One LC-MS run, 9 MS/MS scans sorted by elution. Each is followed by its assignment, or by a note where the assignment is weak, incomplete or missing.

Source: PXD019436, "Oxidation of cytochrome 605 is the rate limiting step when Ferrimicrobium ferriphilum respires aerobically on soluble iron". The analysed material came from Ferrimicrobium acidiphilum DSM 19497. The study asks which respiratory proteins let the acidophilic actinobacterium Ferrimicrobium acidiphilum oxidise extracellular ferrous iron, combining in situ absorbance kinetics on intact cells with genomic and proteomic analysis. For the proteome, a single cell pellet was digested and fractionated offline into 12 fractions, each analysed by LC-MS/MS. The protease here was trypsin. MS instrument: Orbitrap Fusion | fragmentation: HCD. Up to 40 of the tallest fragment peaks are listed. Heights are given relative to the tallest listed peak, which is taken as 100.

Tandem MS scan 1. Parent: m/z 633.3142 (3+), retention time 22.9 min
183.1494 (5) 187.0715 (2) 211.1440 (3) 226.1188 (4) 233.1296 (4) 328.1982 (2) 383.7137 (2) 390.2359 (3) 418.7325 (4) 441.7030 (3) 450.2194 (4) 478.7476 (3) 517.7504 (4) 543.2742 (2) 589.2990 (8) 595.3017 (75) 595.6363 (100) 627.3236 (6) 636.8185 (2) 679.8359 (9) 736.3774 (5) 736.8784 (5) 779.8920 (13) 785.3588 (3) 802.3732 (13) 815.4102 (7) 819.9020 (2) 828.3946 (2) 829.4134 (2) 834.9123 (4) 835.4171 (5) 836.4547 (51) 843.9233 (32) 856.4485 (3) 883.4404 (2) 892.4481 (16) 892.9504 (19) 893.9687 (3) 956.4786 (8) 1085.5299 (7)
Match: ADANSKTNPYPYSVTAAK [80%] or something unlisted [20%]
What each peak is: b2 at 187.0715, y4 at 390.2359, y8²⁺ at 418.7325, b9-NH3²⁺ at 441.7030, b9²⁺ at 450.2194, precursor-H2O³⁺ at 627.3236, b8-NH3 at 785.3588, b8 at 802.3732, y8 at 836.4547, y16²⁺ at 856.4485

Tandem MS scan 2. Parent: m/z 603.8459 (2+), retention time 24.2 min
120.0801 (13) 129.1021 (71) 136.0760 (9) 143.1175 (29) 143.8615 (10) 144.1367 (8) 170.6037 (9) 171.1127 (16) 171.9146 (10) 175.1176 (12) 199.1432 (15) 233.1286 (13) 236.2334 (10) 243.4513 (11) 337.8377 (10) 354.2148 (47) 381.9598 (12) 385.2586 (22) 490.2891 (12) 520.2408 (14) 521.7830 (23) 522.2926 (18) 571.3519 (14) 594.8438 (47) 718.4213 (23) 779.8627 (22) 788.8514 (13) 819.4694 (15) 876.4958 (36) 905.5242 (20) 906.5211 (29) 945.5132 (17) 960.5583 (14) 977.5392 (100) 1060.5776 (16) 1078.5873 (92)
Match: KTTGTFSVPIR [99%]
Precursor error: +0.4 ppm
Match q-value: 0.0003
From protein: Large ribosomal subunit protein bL9 (rplI, A0A0D8FVP4)
Cleavage: one end was not made by the enzyme
What each peak is: imm(F) at 120.0801, y1 at 175.1176, y3 at 385.2586, y5 at 571.3519, precursor-H2O²⁺ at 594.8438, y6 at 718.4213, y7 at 819.4694, y8 at 876.4958, y9 at 977.5392, y10-H2O at 1060.5776, y10 at 1078.5873

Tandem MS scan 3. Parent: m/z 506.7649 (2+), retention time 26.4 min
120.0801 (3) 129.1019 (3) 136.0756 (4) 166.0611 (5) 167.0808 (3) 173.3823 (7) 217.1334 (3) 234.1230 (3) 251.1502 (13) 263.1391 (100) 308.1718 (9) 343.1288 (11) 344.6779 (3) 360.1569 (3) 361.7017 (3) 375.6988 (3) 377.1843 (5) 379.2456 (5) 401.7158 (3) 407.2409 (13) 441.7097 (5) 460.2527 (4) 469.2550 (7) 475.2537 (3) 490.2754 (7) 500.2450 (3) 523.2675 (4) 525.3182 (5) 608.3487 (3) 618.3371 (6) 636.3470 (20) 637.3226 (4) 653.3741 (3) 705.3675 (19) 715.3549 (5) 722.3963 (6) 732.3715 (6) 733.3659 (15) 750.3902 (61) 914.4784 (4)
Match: LHGVTQNPF [99%]
Precursor error: +1.4 ppm
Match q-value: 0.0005
From protein: Bacterial extracellular solute-binding protein (FEAC_09250, A0A0D8FVB3)
Cleavage: one end was not made by the enzyme
What each peak is: imm(F) at 120.0801, b2 at 251.1502, y2 at 263.1391, b3 at 308.1718, y3-NH3 at 360.1569, b7²⁺ at 375.6988, y3 at 377.1843, a4 at 379.2456, b4 at 407.2409, y8-NH3²⁺ at 441.7097, b5-H2O at 490.2754, a6 at 608.3487, b6-H2O at 618.3371, b6 at 636.3470, a7 at 722.3963, b7-NH3 at 733.3659, b7 at 750.3902

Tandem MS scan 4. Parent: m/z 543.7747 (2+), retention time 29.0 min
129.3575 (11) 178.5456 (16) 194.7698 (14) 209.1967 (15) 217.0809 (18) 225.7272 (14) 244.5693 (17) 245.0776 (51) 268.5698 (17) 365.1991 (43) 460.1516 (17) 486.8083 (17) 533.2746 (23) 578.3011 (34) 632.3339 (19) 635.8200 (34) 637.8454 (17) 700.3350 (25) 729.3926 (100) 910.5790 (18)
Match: DELPVVSGDR [90%]
Precursor error: -0.4 ppm
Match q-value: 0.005
From protein: Sensor-like histidine kinase SenX3 (senX3, A0A0D8FR34)
Cleavage: one end was not made by the enzyme
What each peak is: a2 at 217.0809, b2 at 245.0776, y7²⁺ at 365.1991, y5 at 533.2746, y6 at 632.3339, y7 at 729.3926

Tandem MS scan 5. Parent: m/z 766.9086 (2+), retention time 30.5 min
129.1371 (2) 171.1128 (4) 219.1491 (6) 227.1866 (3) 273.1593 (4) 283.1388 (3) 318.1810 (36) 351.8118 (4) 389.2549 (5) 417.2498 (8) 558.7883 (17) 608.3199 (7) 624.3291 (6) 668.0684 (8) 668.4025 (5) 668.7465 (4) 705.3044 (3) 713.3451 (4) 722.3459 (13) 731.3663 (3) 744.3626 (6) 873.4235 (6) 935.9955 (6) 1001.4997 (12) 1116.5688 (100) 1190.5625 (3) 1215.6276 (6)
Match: AVFVPNASYSGPVKP [85%] or something unlisted [15%]
Precursor error: -0.5 ppm
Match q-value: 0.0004
From protein: Periplasmic oligopeptide-binding protein (oppA, A0A0D8FXN5)
Cleavage: one end was not made by the enzyme
What each peak is: b2 at 171.1128, int. PNA at 283.1388, b3 at 318.1810, a4 at 389.2549, b4 at 417.2498, y11²⁺ at 558.7883, y12²⁺ at 608.3199, y10-H2O at 1001.4997, y11 at 1116.5688, y12 at 1215.6276

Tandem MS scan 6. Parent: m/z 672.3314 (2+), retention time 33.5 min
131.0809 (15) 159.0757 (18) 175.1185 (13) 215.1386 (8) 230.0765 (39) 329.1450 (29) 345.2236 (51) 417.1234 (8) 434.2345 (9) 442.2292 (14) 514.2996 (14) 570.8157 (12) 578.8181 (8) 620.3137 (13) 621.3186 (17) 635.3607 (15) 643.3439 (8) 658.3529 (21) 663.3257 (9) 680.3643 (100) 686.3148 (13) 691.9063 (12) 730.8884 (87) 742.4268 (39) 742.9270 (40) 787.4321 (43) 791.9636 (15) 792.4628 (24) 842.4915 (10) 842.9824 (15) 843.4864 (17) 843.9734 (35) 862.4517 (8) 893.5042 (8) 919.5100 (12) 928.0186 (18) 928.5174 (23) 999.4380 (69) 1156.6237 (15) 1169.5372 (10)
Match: C[Pyro-carbamidomethyl]IC[Carbamidomethyl]LRPTDGLR [40%] or something unlisted [60%]
What each peak is: y1 at 175.1185, y3 at 345.2236, b3 at 417.1234, y6 at 658.3529, precursor-H2O²⁺ at 663.3257, b5 at 686.3148, b8 at 999.4380, b10 at 1169.5372

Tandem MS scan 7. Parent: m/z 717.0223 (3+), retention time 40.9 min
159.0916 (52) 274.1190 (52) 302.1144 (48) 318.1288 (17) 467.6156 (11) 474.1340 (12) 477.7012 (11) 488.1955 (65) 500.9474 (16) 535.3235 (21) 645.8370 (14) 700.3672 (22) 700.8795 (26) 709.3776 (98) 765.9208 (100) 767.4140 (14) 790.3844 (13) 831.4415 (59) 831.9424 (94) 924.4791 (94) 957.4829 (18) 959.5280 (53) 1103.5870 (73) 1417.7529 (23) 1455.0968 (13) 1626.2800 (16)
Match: DWWMIGGTVGSPVNNPYKK [90%]
Precursor error: -0.5 ppm
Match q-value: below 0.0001
From protein: Ycf48-like protein (hcf1364, A0A0D8FQT2)
Cleavage: one end was not made by the enzyme
What each peak is: imm(W) at 159.0916, a2 at 274.1190, b2 at 302.1144, int. WM at 318.1288, b3 at 488.1955, y4 at 535.3235, y14-H2O²⁺ at 700.3672, y14²⁺ at 709.3776, y15²⁺ at 765.9208, y16²⁺ at 831.4415, y16²⁺ iso1 at 831.9424, y17²⁺ at 924.4791, y8 at 959.5280, y10 at 1103.5870, y14 at 1417.7529

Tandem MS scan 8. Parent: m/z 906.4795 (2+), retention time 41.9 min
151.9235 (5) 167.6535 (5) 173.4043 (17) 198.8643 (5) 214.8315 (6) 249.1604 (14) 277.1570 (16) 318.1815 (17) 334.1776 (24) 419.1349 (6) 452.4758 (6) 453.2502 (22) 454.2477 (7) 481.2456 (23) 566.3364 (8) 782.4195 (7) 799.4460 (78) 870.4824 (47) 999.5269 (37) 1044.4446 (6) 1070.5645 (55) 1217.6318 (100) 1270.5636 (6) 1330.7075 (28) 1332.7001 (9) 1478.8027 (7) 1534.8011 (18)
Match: YLGFIFAEAPGQAGTLR via the M+1 peak [99%]
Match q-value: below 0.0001
From protein: Alanine-anticapsin ligase BacD (bacD, A0A0D8FU56)
What each peak is: a2 at 249.1604, b2 at 277.1570, int. LGF at 318.1815, b3 at 334.1776, a4 at 453.2502, b4 at 481.2456, y8-NH3 at 782.4195, y8 at 799.4460, y9 at 870.4824, y10 at 999.5269, y11 at 1070.5645, y12 at 1217.6318, y13 at 1330.7075, y15 at 1534.8011

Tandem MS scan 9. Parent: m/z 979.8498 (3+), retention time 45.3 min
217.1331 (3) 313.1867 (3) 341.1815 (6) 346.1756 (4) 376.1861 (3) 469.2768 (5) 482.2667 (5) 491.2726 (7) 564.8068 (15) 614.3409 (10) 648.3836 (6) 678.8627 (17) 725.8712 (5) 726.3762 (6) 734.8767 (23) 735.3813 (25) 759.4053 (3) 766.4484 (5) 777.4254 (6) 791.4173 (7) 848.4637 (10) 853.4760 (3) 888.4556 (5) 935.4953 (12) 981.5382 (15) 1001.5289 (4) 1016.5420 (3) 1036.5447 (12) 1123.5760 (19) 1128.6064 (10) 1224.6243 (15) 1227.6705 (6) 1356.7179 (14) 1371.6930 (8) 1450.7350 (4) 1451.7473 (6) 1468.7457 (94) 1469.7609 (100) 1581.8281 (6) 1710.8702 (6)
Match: SGPVKPSLSQFVELPFTSTSAEFNVLR [99%]
Precursor error: -0.3 ppm
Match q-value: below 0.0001
From protein: Periplasmic oligopeptide-binding protein (oppA, A0A0D8FXN5)
Cleavage: one end was not made by the enzyme
What each peak is: a4 at 313.1867, b4 at 341.1815, int. PFT at 346.1756, int. FVE at 376.1861, b5 at 469.2768, b10-H2O²⁺ at 482.2667, b10²⁺ at 491.2726, b11²⁺ at 564.8068, b12²⁺ at 614.3409, y5 at 648.3836, b13²⁺ at 678.8627, y13-H2O²⁺ at 725.8712, y13-H2O²⁺ iso1 at 726.3762, y13²⁺ at 734.8767, y13²⁺ iso1 at 735.3813, b8 at 766.4484, y6 at 777.4254, y14²⁺ at 791.4173, y7 at 848.4637, b9 at 853.4760, y8 at 935.4953, b10 at 981.5382, y9 at 1036.5447, y10 at 1123.5760, b11 at 1128.6064, y11 at 1224.6243, b12 at 1227.6705, b13 at 1356.7179, y12 at 1371.6930, y13-H2O at 1450.7350, y13-H2O iso1 at 1451.7473, y13 at 1468.7457, y13 iso1 at 1469.7609, y14 at 1581.8281, y15 at 1710.8702